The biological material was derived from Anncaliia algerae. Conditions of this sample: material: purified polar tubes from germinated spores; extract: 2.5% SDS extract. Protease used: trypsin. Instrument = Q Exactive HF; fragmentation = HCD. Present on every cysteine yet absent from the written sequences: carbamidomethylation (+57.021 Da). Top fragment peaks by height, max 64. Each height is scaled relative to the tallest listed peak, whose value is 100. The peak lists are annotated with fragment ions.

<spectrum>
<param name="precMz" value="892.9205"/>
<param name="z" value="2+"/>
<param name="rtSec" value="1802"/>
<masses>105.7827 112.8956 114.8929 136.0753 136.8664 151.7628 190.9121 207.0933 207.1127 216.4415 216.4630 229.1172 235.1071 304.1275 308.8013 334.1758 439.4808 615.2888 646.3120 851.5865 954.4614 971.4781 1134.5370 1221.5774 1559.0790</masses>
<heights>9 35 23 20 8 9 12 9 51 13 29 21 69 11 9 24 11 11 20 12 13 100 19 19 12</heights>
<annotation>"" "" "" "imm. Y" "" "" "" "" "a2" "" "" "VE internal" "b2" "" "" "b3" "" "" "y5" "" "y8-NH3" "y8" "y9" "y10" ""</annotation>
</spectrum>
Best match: SFVETSYPLDENQQK (prob. 0.90)
Molecular formula: C78H117N19O29
Calculated mass: 1783.8265 Da
Mass error: -0.0 ppm
Matched intensity: 63%
Backbone bonds with an ion: 6 of 14
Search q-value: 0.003
Protein: GOLD domain-containing protein (H312_00660, A0A059F4K4)
Precursor neutral mass: 1783.826 Da
Order not fixed by the main ion series: S1-F2, E4-T5, P8-D10, E11-K15